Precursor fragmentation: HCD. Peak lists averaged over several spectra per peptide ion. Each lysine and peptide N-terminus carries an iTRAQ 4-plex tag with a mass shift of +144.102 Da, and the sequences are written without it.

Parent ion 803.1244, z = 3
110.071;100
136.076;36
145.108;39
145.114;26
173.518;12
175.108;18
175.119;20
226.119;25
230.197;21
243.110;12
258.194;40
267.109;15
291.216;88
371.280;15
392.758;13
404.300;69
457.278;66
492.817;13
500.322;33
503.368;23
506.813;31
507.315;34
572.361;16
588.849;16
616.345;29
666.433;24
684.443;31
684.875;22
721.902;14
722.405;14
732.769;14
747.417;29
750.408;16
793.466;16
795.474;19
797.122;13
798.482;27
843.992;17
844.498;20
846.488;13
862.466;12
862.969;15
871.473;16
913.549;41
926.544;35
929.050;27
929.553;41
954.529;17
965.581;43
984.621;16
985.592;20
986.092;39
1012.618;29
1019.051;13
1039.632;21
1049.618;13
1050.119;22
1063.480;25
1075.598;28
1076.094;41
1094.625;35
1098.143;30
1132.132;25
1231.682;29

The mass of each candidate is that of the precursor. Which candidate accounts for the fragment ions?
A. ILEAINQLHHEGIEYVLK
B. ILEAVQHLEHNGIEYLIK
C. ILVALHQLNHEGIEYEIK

Answer: A

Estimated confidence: firm, 99%
What each peak is:
  110.071 imm H
  291.216 y1
  404.300 y2
  965.581 y7
  1076.094 y17^2 isotope
  258.194 b1
  145.108 intact tag
  136.076 imm Y
  926.544 b7
  1094.625 y8
  500.322 b3
  684.443 b5
  616.345 y9^2
  1231.682 y9
  1075.598 y17^2
  798.482 b6
  666.433 y4
  503.368 y3
  684.875 y10^2
  1039.632 b8
  230.197 a1
  795.474 y5
  954.529 y15^2
  588.849 b9^2
  871.473 b14^2
  750.408 b12^2
  267.109 internal-HE
  862.969 y13^2 isotope
  371.280 b2
  722.405 b11^2 isotope
  721.902 b11^2
  1019.051 y16^2
  797.122 prec-18^3
  243.110 internal-NQ
  862.466 y13^2